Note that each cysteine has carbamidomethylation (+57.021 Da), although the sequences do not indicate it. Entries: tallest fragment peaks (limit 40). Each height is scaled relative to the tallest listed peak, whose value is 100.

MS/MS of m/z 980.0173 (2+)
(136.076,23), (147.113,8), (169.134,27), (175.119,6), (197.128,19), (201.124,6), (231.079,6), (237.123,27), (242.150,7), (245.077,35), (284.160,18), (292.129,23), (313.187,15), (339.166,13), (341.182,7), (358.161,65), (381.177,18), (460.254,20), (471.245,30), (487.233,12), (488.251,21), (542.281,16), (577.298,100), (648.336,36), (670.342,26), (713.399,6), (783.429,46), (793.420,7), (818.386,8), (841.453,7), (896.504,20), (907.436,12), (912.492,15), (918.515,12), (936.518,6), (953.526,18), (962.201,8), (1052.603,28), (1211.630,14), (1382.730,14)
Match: DELIAQLLGVMQAPVSGFA, probability 50% or DELLAQLLGVMQAPVSGFA, probability 50%
Peak annotations, taking the likeliest candidate:
169.134: internal PV-CO
197.128: internal PV
237.123: y2
242.150: internal QL
245.077: b2
284.160: internal PVS
292.129: internal SGF
313.187: internal IAQ
341.182: internal PVSG
358.161: b3
381.177: y4
471.245: b4
488.251: internal PVSGF
542.281: b5
577.298: y6
648.336: y7
670.342: b6
783.429: b7
896.504: b8
907.436: y9
953.526: b9
1052.603: b10
1382.730: b13

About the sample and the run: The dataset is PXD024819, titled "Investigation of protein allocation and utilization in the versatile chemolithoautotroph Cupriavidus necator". The sample was prepared from Cupriavidus necator H16. Sample details: strain: H16 (DSM 428); genome: GCA_000009285.2; material: whole cells; setting: chemostat steady state; medium: minimal medium, ammonium limitation (fructose carbon source); dilution rate: 0.20 per hour. The protease used was trypsin. Which instrument and fragmentation? Q Exactive HF and HCD.